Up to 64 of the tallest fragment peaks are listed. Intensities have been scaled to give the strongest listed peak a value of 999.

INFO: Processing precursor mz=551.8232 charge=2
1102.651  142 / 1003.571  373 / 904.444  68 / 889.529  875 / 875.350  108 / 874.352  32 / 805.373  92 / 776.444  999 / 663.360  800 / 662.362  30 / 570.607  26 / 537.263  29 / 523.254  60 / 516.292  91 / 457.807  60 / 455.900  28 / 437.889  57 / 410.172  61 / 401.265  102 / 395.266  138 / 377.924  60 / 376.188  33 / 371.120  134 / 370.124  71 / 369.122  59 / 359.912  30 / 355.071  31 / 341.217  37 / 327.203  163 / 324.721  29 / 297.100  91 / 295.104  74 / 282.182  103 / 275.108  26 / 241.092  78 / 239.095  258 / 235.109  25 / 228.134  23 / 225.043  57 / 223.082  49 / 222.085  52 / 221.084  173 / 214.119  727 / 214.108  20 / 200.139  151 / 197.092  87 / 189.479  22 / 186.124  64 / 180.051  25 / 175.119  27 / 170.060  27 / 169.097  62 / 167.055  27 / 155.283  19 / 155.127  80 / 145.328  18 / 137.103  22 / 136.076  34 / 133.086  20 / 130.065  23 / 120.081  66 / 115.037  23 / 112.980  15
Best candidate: VNILFDFVK[Label:13C(6)15N(2)]
P(correct): 99%
Modifications: a heavy SILAC label on K9; Elemental formula: C48[13C]6H83N9[15N]2O13; Error: +0.4 ppm; Protein match: Eukaryotic translation initiation factor 5 (EIF5, P55010); Position in protein: 240-248; Order taken from the database: F7-V8
Annotated peaks:
y6	776.444
y7	889.529
y5	663.360
b2	214.119
y8	1003.571
b3	327.203
int(NI-CO)	200.139
y3	401.265
y4	516.292
b2-NH3	197.092
y1	155.127
F immonium	120.081
a2	186.124
int(FDF)	410.172
int(LFDF)	523.254
int(NIL)	341.217
int(LFD)	376.188
int(NI)	228.134

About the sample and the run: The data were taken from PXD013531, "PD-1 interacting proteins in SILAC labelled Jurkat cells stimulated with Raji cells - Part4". The sample material stems from Homo sapiens. Experimental condition: strain: Jurkat T cells with heavy-labelled Raji B cells; material: PD-1-OST affinity-purified complexes from cell lysate; extract: Strep-Tactin affinity purification. Peptides were generated by digestion with trypsin. Instrument: Orbitrap Fusion Lumos. Fragments with a clear isotope pattern were recalculated as singly charged ions.